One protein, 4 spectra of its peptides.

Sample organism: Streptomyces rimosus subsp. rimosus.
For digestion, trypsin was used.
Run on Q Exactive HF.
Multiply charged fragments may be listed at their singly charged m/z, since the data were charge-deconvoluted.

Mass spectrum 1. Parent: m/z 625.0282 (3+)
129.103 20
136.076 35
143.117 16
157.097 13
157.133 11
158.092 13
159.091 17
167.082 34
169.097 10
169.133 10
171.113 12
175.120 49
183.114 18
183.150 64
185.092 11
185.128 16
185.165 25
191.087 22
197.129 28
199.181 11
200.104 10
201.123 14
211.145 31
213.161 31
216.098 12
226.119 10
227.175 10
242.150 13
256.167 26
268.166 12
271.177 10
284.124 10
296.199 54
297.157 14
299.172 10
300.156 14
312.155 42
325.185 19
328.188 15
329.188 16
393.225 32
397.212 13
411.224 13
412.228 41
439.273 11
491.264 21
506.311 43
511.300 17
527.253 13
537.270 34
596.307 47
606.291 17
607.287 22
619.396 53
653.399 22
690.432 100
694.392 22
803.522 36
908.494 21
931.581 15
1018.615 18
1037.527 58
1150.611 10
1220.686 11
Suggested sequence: VGVVGAGLMASQLALLFAR, 0.99
Annotation:
a2	129.10
b2	157.10
y1-NH3	158.09
y1	175.12
int AGL	242.15
b3	256.17
int GAGL	299.17
y3	393.23
y4	506.31
y5	619.40
b8	653.40
y6	690.43
y7	803.52
y8	931.58
y9	1018.62
y11	1220.69

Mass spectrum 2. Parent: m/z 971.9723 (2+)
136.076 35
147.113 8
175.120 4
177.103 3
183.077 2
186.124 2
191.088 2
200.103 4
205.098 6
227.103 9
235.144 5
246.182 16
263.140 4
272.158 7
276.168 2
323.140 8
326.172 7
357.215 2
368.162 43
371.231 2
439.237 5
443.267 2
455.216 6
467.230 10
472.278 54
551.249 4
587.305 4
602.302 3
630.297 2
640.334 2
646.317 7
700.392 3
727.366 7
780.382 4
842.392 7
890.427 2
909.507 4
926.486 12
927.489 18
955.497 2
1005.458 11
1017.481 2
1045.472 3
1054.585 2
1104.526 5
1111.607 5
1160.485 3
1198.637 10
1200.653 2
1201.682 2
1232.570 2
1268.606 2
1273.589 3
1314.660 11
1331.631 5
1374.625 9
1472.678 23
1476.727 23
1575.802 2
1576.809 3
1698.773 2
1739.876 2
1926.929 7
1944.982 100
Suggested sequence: GFYVYDSGKPELDPEVK, 0.99
Annotation:
imm Y	136.08
y1	147.11
a2	177.10
int GK	186.12
b2	205.10
int PE	227.10
int YV-CO	235.14
y2	246.18
int YV	263.14
int LDP	326.17
y3-H2O	357.22
b3	368.16
a4	439.24
int PELD	455.22
b4	467.23
y4	472.28
y5	587.31
a5	602.30
b5	630.30
y6	700.39
y8	926.49
b9	1017.48
y9	1054.59
y10	1111.61
y11	1198.64
y13	1476.73
y14	1575.80
y14 iso1	1576.81

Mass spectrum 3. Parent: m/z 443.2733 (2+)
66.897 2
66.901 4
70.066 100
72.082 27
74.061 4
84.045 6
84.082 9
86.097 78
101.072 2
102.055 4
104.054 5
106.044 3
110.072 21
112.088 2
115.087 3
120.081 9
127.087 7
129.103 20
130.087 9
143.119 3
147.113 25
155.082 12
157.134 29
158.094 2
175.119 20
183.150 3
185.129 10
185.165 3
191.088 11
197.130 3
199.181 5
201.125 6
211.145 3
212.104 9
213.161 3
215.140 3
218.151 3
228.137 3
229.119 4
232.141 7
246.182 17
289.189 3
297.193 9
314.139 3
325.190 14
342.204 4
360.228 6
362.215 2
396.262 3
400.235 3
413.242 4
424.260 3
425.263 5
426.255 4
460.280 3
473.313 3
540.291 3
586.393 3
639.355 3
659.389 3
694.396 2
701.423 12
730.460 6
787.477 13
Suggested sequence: ALDIIAAAK, 0.99
Annotation:
imm K-NH3	84.08
imm L/I	86.10
y1-H2O	129.10
y1-NH3	130.09
y1	147.11
a2	157.13
b2	185.13
y2-NH3	201.13
y2	218.15
y3	289.19
int LDI	342.20
y4	360.23
b4	413.24
y5	473.31
y6	586.39
y7	701.42

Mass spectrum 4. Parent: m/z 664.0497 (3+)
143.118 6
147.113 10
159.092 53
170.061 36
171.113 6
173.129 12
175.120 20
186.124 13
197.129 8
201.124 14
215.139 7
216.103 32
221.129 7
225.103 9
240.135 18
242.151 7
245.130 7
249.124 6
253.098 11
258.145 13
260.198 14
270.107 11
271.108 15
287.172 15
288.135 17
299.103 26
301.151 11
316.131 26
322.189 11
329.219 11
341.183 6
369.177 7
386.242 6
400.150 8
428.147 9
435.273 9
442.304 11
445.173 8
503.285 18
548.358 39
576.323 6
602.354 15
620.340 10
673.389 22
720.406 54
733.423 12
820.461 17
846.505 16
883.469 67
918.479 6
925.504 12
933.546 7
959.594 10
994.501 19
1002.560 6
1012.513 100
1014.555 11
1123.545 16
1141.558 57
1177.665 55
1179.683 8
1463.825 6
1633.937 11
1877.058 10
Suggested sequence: ISGVGITGKPFIFAVGADLK, 0.99
Annotation:
y1	147.11
a2	173.13
b2	201.12
b3-H2O	240.14
b3	258.15
y2	260.20
int TGK	287.17
int SGVG	301.15
y5	503.29
int PFIFA	576.32
y6	602.35
y7	673.39
y8	820.46
y9	933.55
y11	1177.67
y14	1463.83
y16	1633.94
y19	1877.06

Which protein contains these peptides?
Fatty acid oxidation complex subunit alpha (fadJ2, A0ABY3YXY3).

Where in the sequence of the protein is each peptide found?
ISGVGITGKPFIFAVGADLK (77-96), ALDIIAAAK (276-284), VGVVGAGLMASQLALLFAR (340-358), GFYVYDSGKPELDPEVK (605-621).

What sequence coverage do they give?
The protein has 708 residues and they cover 65 of them (9%).